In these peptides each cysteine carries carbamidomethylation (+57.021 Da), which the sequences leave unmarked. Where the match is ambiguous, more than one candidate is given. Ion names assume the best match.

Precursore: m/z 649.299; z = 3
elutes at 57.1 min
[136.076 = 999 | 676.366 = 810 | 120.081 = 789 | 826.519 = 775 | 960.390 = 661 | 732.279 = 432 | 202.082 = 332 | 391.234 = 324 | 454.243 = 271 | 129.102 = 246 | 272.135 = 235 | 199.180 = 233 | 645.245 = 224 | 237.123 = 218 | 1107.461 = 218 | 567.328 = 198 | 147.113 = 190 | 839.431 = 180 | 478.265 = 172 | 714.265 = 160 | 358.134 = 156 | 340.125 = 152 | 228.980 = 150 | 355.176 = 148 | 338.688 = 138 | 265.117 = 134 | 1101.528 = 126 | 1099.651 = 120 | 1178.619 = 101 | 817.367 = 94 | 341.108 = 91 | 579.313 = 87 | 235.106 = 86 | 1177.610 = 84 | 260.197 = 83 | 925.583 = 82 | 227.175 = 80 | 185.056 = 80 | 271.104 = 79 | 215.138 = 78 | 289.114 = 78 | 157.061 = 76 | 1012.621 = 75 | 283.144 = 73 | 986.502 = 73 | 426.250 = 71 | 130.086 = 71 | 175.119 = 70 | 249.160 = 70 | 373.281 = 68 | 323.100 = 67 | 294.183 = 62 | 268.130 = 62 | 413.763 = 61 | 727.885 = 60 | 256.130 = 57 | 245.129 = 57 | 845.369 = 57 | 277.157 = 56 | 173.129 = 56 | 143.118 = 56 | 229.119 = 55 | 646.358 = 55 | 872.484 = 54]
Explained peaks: 136.076: imm(Y), 676.366: y6, 120.081: imm(F), 960.390: b8, 732.279: b6, 391.234: y3, 129.102: y1-H2O, 272.135: b2, 645.245: b5, 1107.461: b9, 147.113: y1, 839.431: y7, 478.265: y4, 714.265: b6-H2O, 358.134: b6-NH3++, 338.688: y6++, 1101.528: y9, 817.367: a7, 579.313: y5, 986.502: y8, 130.086: y1-NH3, 294.183: y2, 245.129: internal PF, 845.369: b7, 277.157: y2-NH3, 229.119: internal ID
Peptide: RDEEDSIDFYPTSPFK
Probability: 0.99
Competing matches: nothing close
Modified residues: none
Formula: C87H124N20O31
Monoisotopic mass: 1944.8741 Da
Cleavages seen: 12 of 15
Residues whose order the peaks leave open: R1-D2, E3-D5

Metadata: Sample conditions: organism: Metallosphaera javensis; material: whole cells; treatment: none (host monoculture). Digested with trypsin. The measurements used Orbitrap Exploris 480 as the mass spectrometer and HCD for fragmentation.